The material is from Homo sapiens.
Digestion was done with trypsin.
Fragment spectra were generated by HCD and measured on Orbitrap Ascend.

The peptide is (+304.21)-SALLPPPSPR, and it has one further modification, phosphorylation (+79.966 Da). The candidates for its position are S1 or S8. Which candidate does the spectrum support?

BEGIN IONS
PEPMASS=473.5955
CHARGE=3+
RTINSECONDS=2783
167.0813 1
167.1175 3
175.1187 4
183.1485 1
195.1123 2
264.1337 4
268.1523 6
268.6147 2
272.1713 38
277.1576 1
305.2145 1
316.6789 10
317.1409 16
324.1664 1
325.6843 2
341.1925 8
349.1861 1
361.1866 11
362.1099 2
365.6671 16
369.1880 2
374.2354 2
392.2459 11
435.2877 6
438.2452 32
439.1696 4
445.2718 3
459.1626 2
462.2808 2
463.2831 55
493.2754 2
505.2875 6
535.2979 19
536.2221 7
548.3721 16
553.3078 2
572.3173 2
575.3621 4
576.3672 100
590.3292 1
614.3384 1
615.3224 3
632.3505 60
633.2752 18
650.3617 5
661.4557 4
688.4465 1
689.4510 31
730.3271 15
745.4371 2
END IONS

Checked against b_2 at 463.2831, b_3 at 576.3672 and b_4 at 689.4510: S8 fits, no fit for S1. The site is S8: (+304.21)-SALLPPPS(+79.97)PR.

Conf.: 99%
Explained peaks: 167.1175 (PP-CO internal) | 175.1187 (y_1) | 195.1123 (PP internal) | 268.1523 (y_5-H3PO4(2+)) | 268.6147 (y_4(2+)) | 272.1713 (y_2) | 305.2145 (cleaved tag) | 316.6789 (y_6-H3PO4(2+)) | 317.1409 (y_5(2+)) | 341.1925 (y_3-H3PO4) | 362.1099 (PPS(+79.97) internal) | 365.6671 (y_6(2+)) | 392.2459 (b_1) | 435.2877 (a_2) | 438.2452 (y_4-H3PO4) | 439.1696 (y_3) | 445.2718 (b_2-H2O) | 459.1626 (PPPS(+79.97) internal) | 463.2831 (b_2) | 535.2979 (y_5-H3PO4) | 536.2221 (y_4) | 548.3721 (a_3) | 576.3672 (b_3) | 632.3505 (y_6-H3PO4) | 633.2752 (y_5) | 661.4557 (a_4) | 689.4510 (b_4) | 730.3271 (y_6) | 745.4371 (y_7-H3PO4)